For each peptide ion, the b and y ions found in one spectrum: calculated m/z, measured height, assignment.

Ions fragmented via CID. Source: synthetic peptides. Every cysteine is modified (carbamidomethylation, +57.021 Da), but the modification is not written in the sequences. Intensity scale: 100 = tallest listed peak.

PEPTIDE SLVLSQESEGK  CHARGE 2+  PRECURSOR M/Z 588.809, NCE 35
201.123  22 "b2"
204.134  6 "y2"
300.192  44 "b3"
333.177  6 "y3"
413.276  20 "b4"
420.209  14 "y4"
439.217  2 "y8 2+"
488.751  37 "y9 2+"
500.308  9 "b5"
545.293  2 "y10 2+"
549.251  14 "y5"
628.366  4 "b6"
677.310  21 "y6"
757.409  10 "b7"
764.342  100 "y7"
844.441  6 "b8"
877.426  85 "y8"
973.484  9 "b9"
976.495  43 "y9"
1030.505  2 "b10"

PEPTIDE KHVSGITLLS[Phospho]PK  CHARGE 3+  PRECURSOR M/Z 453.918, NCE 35
147.113  5 "y1"
183.118  2 "b3 2+"
226.634  7 "b4 2+"
244.166  25 "y2"
262.628  5 "y4 2+"
266.161  5 "b2"
311.687  53 "b6 2+"
319.170  20 "y5 2+"
362.211  42 "b7 2+"
365.230  9 "b3"
369.694  45 "y6 2+"
411.164  35 "y3"
418.753  70 "b8 2+"
426.236  64 "y7 2+"
475.295  17 "b9 2+"
498.262  9 "y9 2+"
509.283  7 "b5"
524.248  100 "y4"
547.797  8 "y10 2+"
558.794  27 "b10 2+"
607.321  29 "b11 2+"
616.326  14 "y11 2+"
622.367  53 "b6"
637.332  50 "y5"
723.415  18 "b7"
738.380  45 "y6"
836.499  3 "b8"
851.464  2 "y7"
908.485  1 "y8"

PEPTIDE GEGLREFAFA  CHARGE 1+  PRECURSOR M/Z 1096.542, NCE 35
513.278  6 "b5"
642.321  6 "b6"
740.373  4 "y6"
789.389  4 "b7"
853.457  1 "y7"
860.426  8 "b8"
910.478  100 "y8"
1007.495  22 "b9"
1039.521  1 "y9"

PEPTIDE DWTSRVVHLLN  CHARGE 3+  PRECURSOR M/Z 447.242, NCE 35
133.061  3 "y1"
246.145  1 "y2"
302.114  21 "b2"
323.651  1 "b5 2+"
359.229  1 "y3"
469.283  10 "y8 2+"
491.249  2 "b8 2+"
519.806  100 "y9 2+"
547.791  7 "b9 2+"
595.356  10 "y5"
604.333  18 "b10 2+"

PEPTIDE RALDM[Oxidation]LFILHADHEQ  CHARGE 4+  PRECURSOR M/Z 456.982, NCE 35
228.146  2 "b2"
302.150  32 "b5 2+"
341.230  6 "b3"
358.692  12 "b6 2+"
368.654  3 "y6 2+"
370.517  16 "y9 3+"
408.212  9 "y10 3+"
409.562  4 "b10 3+"
413.178  2 "y3"
425.196  10 "y7 2+"
432.226  7 "b7 2+"
433.241  5 "b11 3+"
481.738  30 "y8 2+"
488.768  2 "b8 2+"
495.566  3 "y12 3+"
533.261  2 "y13 3+"
545.310  2 "b9 2+"
555.272  100 "y9 2+"
556.940  1 "y14 3+"
560.284  2 "b14 3+"
599.242  2 "y5"
603.292  32 "b5"
611.814  39 "y10 2+"
685.332  1 "y11 2+"
716.376  8 "b6"